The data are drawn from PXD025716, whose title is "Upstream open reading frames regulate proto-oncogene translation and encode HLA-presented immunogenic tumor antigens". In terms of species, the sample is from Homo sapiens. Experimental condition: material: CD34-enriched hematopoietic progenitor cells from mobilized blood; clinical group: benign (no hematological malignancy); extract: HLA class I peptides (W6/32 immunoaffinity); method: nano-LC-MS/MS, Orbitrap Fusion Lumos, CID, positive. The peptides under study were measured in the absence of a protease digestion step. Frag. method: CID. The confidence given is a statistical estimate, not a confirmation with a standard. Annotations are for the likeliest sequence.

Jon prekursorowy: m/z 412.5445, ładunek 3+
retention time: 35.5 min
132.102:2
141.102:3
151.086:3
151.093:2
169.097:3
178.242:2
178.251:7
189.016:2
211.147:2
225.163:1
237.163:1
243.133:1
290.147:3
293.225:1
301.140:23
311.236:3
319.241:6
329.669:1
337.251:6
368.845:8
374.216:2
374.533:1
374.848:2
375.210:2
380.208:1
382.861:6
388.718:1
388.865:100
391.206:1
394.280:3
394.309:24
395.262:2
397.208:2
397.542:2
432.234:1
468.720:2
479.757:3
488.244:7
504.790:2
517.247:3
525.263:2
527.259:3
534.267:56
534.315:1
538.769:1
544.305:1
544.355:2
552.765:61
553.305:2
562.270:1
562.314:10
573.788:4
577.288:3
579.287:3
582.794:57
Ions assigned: {"132.10": "y1 +L", "534.27": "y8++", "582.79": "y9++ +P", "388.87": "y9+++", "169.10": "b2 +AP", "488.24": "b8++", "552.77": "b9++ +E", "243.13": "y2-H2O", "525.26": "y8-H2O++", "573.79": "y9-H2O++", "151.09": "b2-H2O", "141.10": "a2"}
Likeliest peptide: APYERRAMEL
ID confidence: highly likely, 90%
Theoretical neutral mass: 1234.6128 Da | Error: -0.9 ppm | Matched intensity: 66% | Backbone bonds with an ion: 4 of 9 | Source protein: Large ribosomal subunit protein eL36 (RPL36, Q9Y3U8) | Position in protein: 51-60